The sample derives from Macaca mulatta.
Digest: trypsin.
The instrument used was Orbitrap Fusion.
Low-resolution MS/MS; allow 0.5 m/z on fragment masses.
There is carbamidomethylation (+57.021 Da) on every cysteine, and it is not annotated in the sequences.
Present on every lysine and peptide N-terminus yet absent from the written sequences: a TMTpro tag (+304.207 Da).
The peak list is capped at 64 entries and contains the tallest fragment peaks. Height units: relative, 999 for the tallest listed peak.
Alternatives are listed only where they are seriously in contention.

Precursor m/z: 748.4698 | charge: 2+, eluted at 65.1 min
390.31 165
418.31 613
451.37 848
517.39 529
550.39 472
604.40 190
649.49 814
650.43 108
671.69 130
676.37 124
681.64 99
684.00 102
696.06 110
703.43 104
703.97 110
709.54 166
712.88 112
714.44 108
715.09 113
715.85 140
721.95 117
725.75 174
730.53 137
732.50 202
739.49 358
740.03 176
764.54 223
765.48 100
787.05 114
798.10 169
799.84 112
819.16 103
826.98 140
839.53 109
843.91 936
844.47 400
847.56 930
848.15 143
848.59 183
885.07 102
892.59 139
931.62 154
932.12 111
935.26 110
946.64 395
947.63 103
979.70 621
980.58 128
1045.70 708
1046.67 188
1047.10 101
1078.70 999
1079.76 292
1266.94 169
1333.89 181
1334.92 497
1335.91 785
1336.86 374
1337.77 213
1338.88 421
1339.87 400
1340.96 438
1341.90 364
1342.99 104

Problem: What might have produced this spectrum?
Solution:
#1 IVSQDVVK: very high, 99%

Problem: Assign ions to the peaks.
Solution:
451.37,y1
550.39,y2
649.49,y3
764.54,y4
892.59,y5
979.70,y6
1078.70,y7
418.31,b1
517.39,b2
604.40,b3
732.50,b4
847.56,b5
946.64,b6
1045.70,b7
714.44,b4-H2O
390.31,a1
739.49,precursor-H2O²⁺
650.43,y3 iso1
765.48,y4 iso1
947.63,b6 iso1
980.58,y6 iso1
1046.67,b7 iso1
1079.76,y7 iso1

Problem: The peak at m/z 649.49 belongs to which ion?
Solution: The ion at m/z 649.49 is y3, corresponding to the last 3 residues (VVK), charge 1+.

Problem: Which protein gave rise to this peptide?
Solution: BPI fold-containing family B member 1 (BPIFB1, A0A5F8A3R2), residues 330 to 337 (not unique: other genes encoding it, 1).

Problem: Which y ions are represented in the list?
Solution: y1, y2, y3, y4, y5, y6 and y7.